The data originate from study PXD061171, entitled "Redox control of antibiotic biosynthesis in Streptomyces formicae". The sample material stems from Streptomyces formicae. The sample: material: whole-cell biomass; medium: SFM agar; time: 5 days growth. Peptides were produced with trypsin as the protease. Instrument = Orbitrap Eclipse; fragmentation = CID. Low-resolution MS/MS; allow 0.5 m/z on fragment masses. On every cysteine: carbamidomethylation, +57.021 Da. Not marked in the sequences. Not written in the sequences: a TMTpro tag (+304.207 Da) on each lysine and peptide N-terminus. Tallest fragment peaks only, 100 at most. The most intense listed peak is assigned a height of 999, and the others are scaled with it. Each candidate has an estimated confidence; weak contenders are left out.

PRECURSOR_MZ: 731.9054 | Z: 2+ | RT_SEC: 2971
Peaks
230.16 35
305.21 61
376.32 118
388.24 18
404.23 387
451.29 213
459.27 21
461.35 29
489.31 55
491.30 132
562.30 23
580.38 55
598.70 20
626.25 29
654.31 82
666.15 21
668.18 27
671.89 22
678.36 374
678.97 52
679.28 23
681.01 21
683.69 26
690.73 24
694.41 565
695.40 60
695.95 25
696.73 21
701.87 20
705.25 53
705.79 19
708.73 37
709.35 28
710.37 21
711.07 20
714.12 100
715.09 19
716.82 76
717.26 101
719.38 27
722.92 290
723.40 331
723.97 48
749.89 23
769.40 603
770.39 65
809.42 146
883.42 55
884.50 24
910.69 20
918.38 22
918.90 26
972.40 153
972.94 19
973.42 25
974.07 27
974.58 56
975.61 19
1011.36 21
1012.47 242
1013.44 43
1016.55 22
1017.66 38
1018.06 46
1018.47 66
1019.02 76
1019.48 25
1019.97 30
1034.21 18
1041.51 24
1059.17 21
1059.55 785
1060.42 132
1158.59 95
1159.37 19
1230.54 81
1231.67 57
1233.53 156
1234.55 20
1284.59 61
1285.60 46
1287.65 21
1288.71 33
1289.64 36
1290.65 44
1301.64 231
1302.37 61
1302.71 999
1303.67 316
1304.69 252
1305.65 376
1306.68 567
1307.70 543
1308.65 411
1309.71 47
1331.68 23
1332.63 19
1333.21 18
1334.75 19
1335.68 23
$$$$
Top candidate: VSYDNEK
P(correct): 99%
Theoretical neutral mass: 1461.7961 Da; Explained intensity: 38%; Bonds covered: 6 of 6; Protein match: L-arabinose-binding periplasmic protein AraF (KY5_6183, A0A291QHL6); Residues: 141-147
Peak identities: 376.32: a1, 404.23: b1, 451.29: y1, 491.30: b2, 562.30: y2-H2O, 580.38: y2, 654.31: b3, 694.41: y3, 695.40: y3 iso1, 722.92: precursor-H2O++, 769.40: b4, 770.39: b4 iso1, 809.42: y4, 883.42: b5, 884.50: b5 iso1, 972.40: y5, 1012.47: b6, 1013.44: b6 iso1, 1041.51: y6-H2O, 1059.55: y6, 1060.42: y6 iso1